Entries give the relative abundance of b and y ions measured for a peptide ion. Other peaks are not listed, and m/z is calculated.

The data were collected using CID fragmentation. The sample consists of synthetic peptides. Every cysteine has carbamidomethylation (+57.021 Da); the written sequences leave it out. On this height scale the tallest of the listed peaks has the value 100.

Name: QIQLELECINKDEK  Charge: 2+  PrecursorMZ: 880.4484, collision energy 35
mz 276.155 intens 31 <y2>
mz 370.208 intens 14 <b3>
mz 391.182 intens 23 <y3>
mz 483.293 intens 6 <b4>
mz 518.242 intens 1 <y8 2+>
mz 519.277 intens 14 <y4>
mz 574.784 intens 3 <y9 2+>
mz 612.335 intens 12 <b5>
mz 633.320 intens 45 <y5>
mz 639.306 intens 7 <y10 2+>
mz 685.361 intens 1 <b11 2+>
mz 695.848 intens 16 <y11 2+>
mz 725.419 intens 11 <b6>
mz 742.874 intens 12 <b12 2+>
mz 746.404 intens 22 <y6>
mz 759.877 intens 67 <y12 2+>
mz 807.396 intens 23 <b13 2+>
mz 816.419 intens 19 <y13 2+>
mz 854.462 intens 27 <b7>
mz 906.435 intens 84 <y7>
mz 1014.492 intens 7 <b8>
mz 1035.478 intens 78 <y8>
mz 1127.577 intens 10 <b9>
mz 1148.562 intens 100 <y9>
mz 1241.620 intens 8 <b10>
mz 1277.604 intens 69 <y10>
mz 1369.714 intens 4 <b11>
mz 1390.688 intens 47 <y11>
mz 1484.741 intens 94 <b12>
mz 1518.747 intens 24 <y12>
mz 1613.784 intens 17 <b13>
mz 1631.831 intens 3 <y13>

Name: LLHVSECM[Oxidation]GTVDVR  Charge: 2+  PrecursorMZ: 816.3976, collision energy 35
mz 274.187 intens 34 <y2>
mz 364.234 intens 30 <b3>
mz 389.214 intens 8 <y3>
mz 397.197 intens 1 <y7 2+>
mz 420.208 intens 1 <b7 2+>
mz 463.303 intens 19 <b4>
mz 488.283 intens 4 <y4>
mz 522.236 intens 1 <b9 2+>
mz 541.734 intens 3 <y9 2+>
mz 550.335 intens 6 <b5>
mz 572.760 intens 1 <b10 2+>
mz 585.250 intens 1 <y10 2+>
mz 589.330 intens 2 <y5>
mz 622.294 intens 1 <b11 2+>
mz 634.784 intens 2 <y11 2+>
mz 646.352 intens 9 <y6>
mz 679.377 intens 10 <b6>
mz 679.808 intens 10 <b12 2+>
mz 703.314 intens 100 <y12 2+>
mz 729.342 intens 2 <b13 2+>
mz 759.856 intens 6 <y13 2+>
mz 793.387 intens 7 <y7>
mz 839.408 intens 5 <b7>
mz 953.418 intens 19 <y8>
mz 986.443 intens 7 <b8>
mz 1043.465 intens 3 <b9>
mz 1082.460 intens 13 <y9>
mz 1144.513 intens 6 <b10>
mz 1169.493 intens 81 <y10>
mz 1243.581 intens 10 <b11>
mz 1268.561 intens 31 <y11>
mz 1358.608 intens 43 <b12>
mz 1405.620 intens 1 <y12>
mz 1457.676 intens 7 <b13>

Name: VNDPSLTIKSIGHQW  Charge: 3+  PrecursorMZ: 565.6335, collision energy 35
mz 205.097 intens 1 <y1>
mz 214.119 intens 11 <b2>
mz 264.122 intens 1 <y4 2+>
mz 320.664 intens 1 <y5 2+>
mz 329.146 intens 14 <b3>
mz 333.156 intens 2 <y2>
mz 364.180 intens 1 <y6 2+>
mz 426.198 intens 1 <b4>
mz 428.227 intens 2 <y7 2+>
mz 470.215 intens 1 <y3>
mz 484.769 intens 1 <y8 2+>
mz 484.774 intens 1 <b9 2+>
mz 513.230 intens 1 <b5>
mz 527.236 intens 8 <y4>
mz 528.290 intens 2 <b10 2+>
mz 535.293 intens 5 <y9 2+>
mz 584.832 intens 1 <b11 2+>
mz 591.835 intens 2 <y10 2+>
mz 613.343 intens 1 <b12 2+>
mz 626.314 intens 2 <b6>
mz 635.351 intens 13 <y11 2+>
mz 640.320 intens 1 <y5>
mz 681.872 intens 5 <b13 2+>
mz 683.878 intens 74 <y12 2+>
mz 727.352 intens 6 <y6>
mz 727.362 intens 6 <b7>
mz 741.391 intens 100 <y13 2+>
mz 745.902 intens 3 <b14 2+>
mz 798.412 intens 38 <y14 2+>
mz 840.446 intens 1 <b8>
mz 855.447 intens 1 <y7>
mz 968.531 intens 1 <y8>
mz 968.541 intens 1 <b9>
mz 1055.573 intens 1 <b10>
mz 1069.579 intens 1 <y9>
mz 1225.679 intens 1 <b12>
mz 1269.695 intens 1 <y11>
mz 1366.748 intens 1 <y12>
mz 1490.796 intens 1 <b14>

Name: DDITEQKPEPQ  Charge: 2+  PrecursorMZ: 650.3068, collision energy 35
mz 231.061 intens 6 <b2>
mz 244.129 intens 59 <y2>
mz 299.663 intens 1 <y5 2+>
mz 344.145 intens 14 <b3>
mz 373.172 intens 2 <y3>
mz 415.698 intens 1 <b7 2+>
mz 428.214 intens 4 <y7 2+>
mz 445.193 intens 27 <b4>
mz 464.225 intens 1 <b8 2+>
mz 470.225 intens 32 <y4>
mz 478.738 intens 7 <y8 2+>
mz 528.746 intens 4 <b9 2+>
mz 535.280 intens 34 <y9 2+>
mz 574.235 intens 26 <b5>
mz 577.272 intens 37 <b10 2+>
mz 592.793 intens 15 <y10 2+>
mz 598.320 intens 68 <y5>
mz 702.294 intens 41 <b6>
mz 726.378 intens 57 <y6>
mz 830.389 intens 29 <b7>
mz 855.421 intens 72 <y7>
mz 927.442 intens 2 <b8>
mz 956.468 intens 80 <y8>
mz 1056.484 intens 100 <b9>
mz 1069.552 intens 2 <y9>
mz 1153.537 intens 34 <b10>
mz 1184.579 intens 1 <y10>

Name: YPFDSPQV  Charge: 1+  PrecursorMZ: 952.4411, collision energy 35
mz 343.198 intens 48 <y3>
mz 408.192 intens 6 <b3>
mz 430.230 intens 19 <y4>
mz 523.219 intens 33 <b4>
mz 545.257 intens 3 <y5>
mz 610.251 intens 100 <b5>
mz 692.325 intens 6 <y6>
mz 707.304 intens 9 <b6>
mz 789.378 intens 31 <y7>
mz 835.362 intens 50 <b7>

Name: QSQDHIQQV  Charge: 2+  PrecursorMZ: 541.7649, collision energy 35
mz 216.098 intens 1 <b2>
mz 246.145 intens 36 <y2>
mz 344.156 intens 1 <b3>
mz 355.167 intens 2 <b6 2+>
mz 370.190 intens 1 <y6 2+>
mz 374.203 intens 10 <y3>
mz 419.196 intens 14 <b7 2+>
mz 434.220 intens 1 <y7 2+>
mz 459.183 intens 3 <b4>
mz 477.736 intens 10 <y8 2+>
mz 483.225 intens 100 <b8 2+>
mz 487.287 intens 5 <y4>
mz 596.242 intens 5 <b5>
mz 624.346 intens 5 <y5>
mz 709.326 intens 17 <b6>
mz 739.373 intens 4 <y6>
mz 837.385 intens 47 <b7>
mz 867.432 intens 3 <y7>
mz 954.464 intens 2 <y8>
mz 965.444 intens 1 <b8>

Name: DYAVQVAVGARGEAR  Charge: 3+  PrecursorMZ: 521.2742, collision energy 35
mz 175.119 intens 1 <y1>
mz 188.103 intens 1 <y3 2+>
mz 246.156 intens 1 <y2>
mz 279.098 intens 14 <b2>
mz 294.664 intens 1 <y5 2+>
mz 330.183 intens 1 <y6 2+>
mz 350.135 intens 11 <b3>
mz 358.694 intens 9 <y7 2+>
mz 375.199 intens 1 <y3>
mz 408.228 intens 5 <y8 2+>
mz 432.220 intens 2 <y4>
mz 443.746 intens 9 <y9 2+>
mz 449.203 intens 11 <b4>
mz 493.281 intens 17 <y10 2+>
mz 557.310 intens 35 <y11 2+>
mz 565.801 intens 1 <b11 2+>
mz 577.262 intens 3 <b5>
mz 588.321 intens 1 <y5>
mz 594.312 intens 2 <b12 2+>
mz 606.844 intens 25 <y12 2+>
mz 642.363 intens 100 <y13 2+>
mz 658.833 intens 2 <b13 2+>
mz 659.358 intens 4 <y6>
mz 676.330 intens 3 <b6>
mz 694.352 intens 2 <b14 2+>
mz 716.380 intens 3 <y7>
mz 723.894 intens 1 <y14 2+>
mz 747.367 intens 2 <b7>
mz 815.448 intens 1 <y8>
mz 846.436 intens 2 <b8>
mz 886.485 intens 1 <y9>
mz 903.457 intens 1 <b9>
mz 974.494 intens 1 <b10>

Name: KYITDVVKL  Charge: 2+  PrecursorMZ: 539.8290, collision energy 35
mz 229.670 intens 1 <y4 2+>
mz 260.197 intens 29 <y2>
mz 287.184 intens 1 <y5 2+>
mz 292.166 intens 7 <b2>
mz 311.166 intens 1 <b5 2+>
mz 359.265 intens 5 <y3>
mz 360.700 intens 1 <b6 2+>
mz 394.250 intens 1 <y7 2+>
mz 405.250 intens 8 <b3>
mz 458.334 intens 19 <y4>
mz 474.282 intens 23 <b8 2+>
mz 475.781 intens 3 <y8 2+>
mz 506.297 intens 4 <b4>
mz 573.361 intens 5 <y5>
mz 621.324 intens 22 <b5>
mz 674.408 intens 22 <y6>
mz 720.393 intens 15 <b6>
mz 787.492 intens 32 <y7>
mz 819.461 intens 100 <b7>
mz 947.556 intens 13 <b8>
mz 950.556 intens 63 <y8>

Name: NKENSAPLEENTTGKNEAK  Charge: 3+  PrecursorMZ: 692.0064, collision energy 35
mz 218.150 intens 4 <y2>
mz 231.121 intens 1 <y4 2+>
mz 243.145 intens 4 <b2>
mz 287.135 intens 1 <b5 2+>
mz 295.169 intens 1 <y5 2+>
mz 323.680 intens 1 <y6 2+>
mz 347.193 intens 2 <y3>
mz 371.180 intens 3 <b7 2+>
mz 372.188 intens 9 <b3>
mz 374.203 intens 2 <y7 2+>
mz 424.727 intens 1 <y8 2+>
mz 427.722 intens 2 <b8 2+>
mz 461.235 intens 6 <y4>
mz 481.749 intens 5 <y9 2+>
mz 486.231 intens 5 <b4>
mz 492.243 intens 1 <b9 2+>
mz 546.270 intens 6 <y10 2+>
mz 573.263 intens 5 <b5>
mz 589.330 intens 4 <y5>
mz 610.791 intens 10 <y11 2+>
mz 613.786 intens 5 <b11 2+>
mz 644.300 intens 20 <b6>
mz 646.352 intens 14 <y6>
mz 664.310 intens 13 <b12 2+>
mz 667.333 intens 8 <y12 2+>
mz 714.834 intens 2 <b13 2+>
mz 715.860 intens 39 <y13 2+>
mz 741.353 intens 2 <b7>
mz 743.344 intens 2 <b14 2+>
mz 747.400 intens 11 <y7>
mz 751.378 intens 23 <y14 2+>
mz 794.894 intens 24 <y15 2+>
mz 807.392 intens 3 <b15 2+>
mz 848.447 intens 9 <y8>
mz 851.916 intens 63 <y16 2+>
mz 854.437 intens 5 <b8>
mz 916.437 intens 100 <y17 2+>
mz 928.935 intens 8 <b17 2+>
mz 962.490 intens 8 <y9>
mz 964.453 intens 13 <b18 2+>
mz 980.485 intens 2 <y18 2+>
mz 983.479 intens 5 <b9>
mz 1091.533 intens 3 <y10>
mz 1112.522 intens 4 <b10>
mz 1220.575 intens 3 <y11>
mz 1226.565 intens 2 <b11>
mz 1327.612 intens 1 <b12>
mz 1428.660 intens 1 <b13>
mz 1430.712 intens 3 <y13>
mz 1485.682 intens 1 <b14>
mz 1501.749 intens 1 <y14>

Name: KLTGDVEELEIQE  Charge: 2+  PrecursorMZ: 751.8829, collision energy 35
mz 242.186 intens 5 <b2>
mz 276.119 intens 13 <y2>
mz 343.234 intens 2 <b3>
mz 372.200 intens 4 <b7 2+>
mz 389.203 intens 9 <y3>
mz 400.255 intens 1 <b4>
mz 493.264 intens 2 <b9 2+>
mz 515.282 intens 4 <b5>
mz 518.246 intens 9 <y4>
mz 557.785 intens 14 <b10 2+>
mz 614.327 intens 37 <b11 2+>
mz 614.351 intens 37 <b6>
mz 631.330 intens 7 <y5>
mz 678.356 intens 100 <b12 2+>
mz 743.393 intens 30 <b7>
mz 760.372 intens 1 <y6>
mz 872.436 intens 11 <b8>
mz 889.415 intens 4 <y7>
mz 985.520 intens 27 <b9>
mz 988.483 intens 4 <y8>
mz 1103.510 intens 1 <y9>
mz 1114.563 intens 42 <b10>
mz 1160.532 intens 2 <y10>
mz 1227.647 intens 53 <b11>
mz 1261.579 intens 3 <y11>
mz 1355.705 intens 4 <b12>
mz 1374.663 intens 3 <y12>

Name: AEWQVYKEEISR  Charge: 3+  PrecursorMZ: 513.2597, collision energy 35
mz 175.119 intens 1 <y1>
mz 188.121 intens 1 <y3 2+>
mz 201.087 intens 12 <b2>
mz 252.642 intens 1 <y4 2+>
mz 262.151 intens 5 <y2>
mz 317.164 intens 1 <y5 2+>
mz 375.235 intens 12 <y3>
mz 381.211 intens 11 <y6 2+>
mz 387.166 intens 3 <b3>
mz 453.229 intens 2 <b7 2+>
mz 462.743 intens 14 <y7 2+>
mz 504.278 intens 13 <y4>
mz 515.225 intens 1 <b4>
mz 517.751 intens 1 <b8 2+>
mz 576.306 intens 10 <y9 2+>
mz 582.272 intens 7 <b9 2+>
mz 614.293 intens 5 <b5>
mz 633.320 intens 11 <y5>
mz 638.814 intens 2 <b10 2+>
mz 669.346 intens 100 <y10 2+>
mz 682.330 intens 1 <b11 2+>
mz 733.867 intens 7 <y11 2+>
mz 761.415 intens 2 <y6>
mz 777.357 intens 6 <b6>
mz 905.452 intens 1 <b7>
mz 924.479 intens 1 <y7>
mz 1023.547 intens 1 <y8>
mz 1034.494 intens 1 <b8>
mz 1151.605 intens 1 <y9>
mz 1163.537 intens 1 <b9>
mz 1276.621 intens 1 <b10>

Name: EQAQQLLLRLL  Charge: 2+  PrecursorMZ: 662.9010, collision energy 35
mz 245.186 intens 9 <y2>
mz 258.108 intens 2 <b2>
mz 329.146 intens 1 <b3>
mz 370.773 intens 1 <y6 2+>
mz 401.287 intens 62 <y3>
mz 457.204 intens 1 <b4>
mz 498.832 intens 2 <y8 2+>
mz 514.371 intens 37 <y4>
mz 534.350 intens 2 <y9 2+>
mz 540.812 intens 100 <b9 2+>
mz 585.263 intens 4 <b5>
mz 597.354 intens 87 <b10 2+>
mz 598.380 intens 3 <y10 2+>
mz 627.455 intens 22 <y5>
mz 698.347 intens 6 <b6>
mz 740.539 intens 11 <y6>
mz 811.431 intens 12 <b7>
mz 868.598 intens 12 <y7>
mz 924.515 intens 24 <b8>
mz 996.656 intens 5 <y8>
mz 1067.693 intens 9 <y9>
mz 1080.616 intens 18 <b9>
mz 1193.700 intens 1 <b10>

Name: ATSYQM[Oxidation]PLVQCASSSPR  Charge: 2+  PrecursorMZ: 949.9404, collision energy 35
mz 272.172 intens 1 <y2>
mz 359.204 intens 6 <y3>
mz 423.187 intens 1 <b4>
mz 446.236 intens 5 <y4>
mz 533.268 intens 13 <y5>
mz 551.246 intens 4 <b5>
mz 601.303 intens 1 <y11 2+>
mz 604.305 intens 6 <y6>
mz 674.821 intens 4 <y12 2+>
mz 698.281 intens 15 <b6>
mz 738.850 intens 7 <y13 2+>
mz 764.336 intens 23 <y7>
mz 795.334 intens 1 <b7>
mz 820.382 intens 8 <y14 2+>
mz 863.898 intens 15 <y15 2+>
mz 892.394 intens 63 <y8>
mz 908.418 intens 8 <b8>
mz 914.422 intens 2 <y16 2+>
mz 991.463 intens 19 <y9>
mz 1007.487 intens 18 <b9>
mz 1104.547 intens 2 <y10>
mz 1135.545 intens 8 <b10>
mz 1201.599 intens 100 <y11>
mz 1295.576 intens 3 <b11>
mz 1348.635 intens 23 <y12>
mz 1366.613 intens 5 <b12>
mz 1453.645 intens 3 <b13>
mz 1476.693 intens 4 <y13>
mz 1540.677 intens 4 <b14>
mz 1627.709 intens 4 <b15>
mz 1639.757 intens 1 <y14>
mz 1724.762 intens 1 <b16>
mz 1726.789 intens 1 <y15>

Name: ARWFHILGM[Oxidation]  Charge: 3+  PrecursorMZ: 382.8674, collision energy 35
mz 166.053 intens 6 <y1>
mz 223.075 intens 3 <y2>
mz 228.146 intens 1 <b2>
mz 281.150 intens 1 <b4 2+>
mz 293.655 intens 1 <y5 2+>
mz 336.159 intens 1 <y3>
mz 349.680 intens 5 <b5 2+>
mz 367.189 intens 1 <y6 2+>
mz 406.222 intens 4 <b6 2+>
mz 414.225 intens 1 <b3>
mz 449.243 intens 2 <y4>
mz 460.228 intens 1 <y7 2+>
mz 462.764 intens 11 <b7 2+>
mz 491.275 intens 100 <b8 2+>
mz 538.279 intens 1 <y8 2+>
mz 561.293 intens 1 <b4>
mz 586.302 intens 1 <y5>
mz 698.352 intens 1 <b5>
mz 733.370 intens 1 <y6>
mz 811.436 intens 1 <b6>